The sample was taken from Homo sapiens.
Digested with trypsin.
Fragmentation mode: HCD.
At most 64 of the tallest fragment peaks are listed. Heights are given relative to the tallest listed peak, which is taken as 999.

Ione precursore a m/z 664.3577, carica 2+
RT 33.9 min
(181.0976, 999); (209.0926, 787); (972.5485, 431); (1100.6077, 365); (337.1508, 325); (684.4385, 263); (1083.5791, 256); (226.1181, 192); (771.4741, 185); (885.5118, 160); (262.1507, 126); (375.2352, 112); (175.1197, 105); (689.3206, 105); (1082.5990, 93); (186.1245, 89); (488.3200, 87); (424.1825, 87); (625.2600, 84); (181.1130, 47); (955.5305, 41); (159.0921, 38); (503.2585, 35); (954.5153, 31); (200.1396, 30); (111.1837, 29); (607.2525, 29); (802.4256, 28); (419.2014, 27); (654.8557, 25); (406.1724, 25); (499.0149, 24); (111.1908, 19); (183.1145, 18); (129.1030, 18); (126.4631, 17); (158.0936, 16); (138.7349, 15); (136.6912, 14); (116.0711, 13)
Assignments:
158.0936 y(1)-NH3+
175.1197 y(1)+
226.1181 PQ internal
262.1507 y(2)+
375.2352 y(3)+
488.3200 y(4)+
684.4385 y(6)+
771.4741 y(7)+
885.5118 y(8)+
955.5305 y(9)-NH3+
972.5485 y(9)+
1082.5990 y(10)-H2O+
1083.5791 y(10)-NH3+
1100.6077 y(10)+
What it could be:
  [Carbamyl]-SPQSNSPVLLSR, probability 0.90
Modifications: carbamylation on the N-terminus
Monoisotopic mass: 1326.6892 Da
Precursor mass error: +8.8 ppm
Cleavages seen: 9 of 11
Protein match: Abasic site processing protein HMCES (HMCES, Q96FZ2)
Protein positions: 45-56
Species: Homo sapiens
Neutral mass: 1326.701 Da